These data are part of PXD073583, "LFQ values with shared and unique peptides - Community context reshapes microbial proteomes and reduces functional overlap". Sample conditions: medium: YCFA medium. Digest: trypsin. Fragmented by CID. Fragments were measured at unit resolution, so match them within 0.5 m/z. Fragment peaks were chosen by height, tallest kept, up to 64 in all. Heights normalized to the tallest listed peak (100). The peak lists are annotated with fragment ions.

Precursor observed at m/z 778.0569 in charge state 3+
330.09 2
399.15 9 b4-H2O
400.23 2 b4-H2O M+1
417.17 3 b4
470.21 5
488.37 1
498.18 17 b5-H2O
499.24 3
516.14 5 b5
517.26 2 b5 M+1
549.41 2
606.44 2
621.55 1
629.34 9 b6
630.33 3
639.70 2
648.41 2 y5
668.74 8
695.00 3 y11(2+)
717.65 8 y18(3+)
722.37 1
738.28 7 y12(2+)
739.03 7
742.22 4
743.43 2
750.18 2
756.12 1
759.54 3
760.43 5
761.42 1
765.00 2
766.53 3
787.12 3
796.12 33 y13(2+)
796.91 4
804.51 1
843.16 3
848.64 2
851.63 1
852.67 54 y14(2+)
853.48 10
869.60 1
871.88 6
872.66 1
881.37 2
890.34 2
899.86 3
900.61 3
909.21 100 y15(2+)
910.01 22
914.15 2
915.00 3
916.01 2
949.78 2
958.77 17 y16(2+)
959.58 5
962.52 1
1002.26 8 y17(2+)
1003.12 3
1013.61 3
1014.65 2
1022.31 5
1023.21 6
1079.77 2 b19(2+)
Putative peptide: (pyro)-QAFSVLIDSFLDHLDKTEDR [99%]
Modifications: cyclisation to pyroglutamate on the N-terminus | Elemental formula: C104H158N26O35 | Calculated monoisotopic mass: 2331.1383 Da | Precursor error: +4.5 ppm | Intensity explained: 64% | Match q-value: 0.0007 | From protein: Radical SAM superfamily enzyme, MoaA/NifB/PqqE/SkfB family (SAMN02745229_00453, A0A1M5T0C9) | Protein's organism: Butyrivibrio fibrisolvens | Precursor neutral mass: 2331.149 Da | Order not fixed by the main ion series: Q1-A2, F10-D15, K16-D19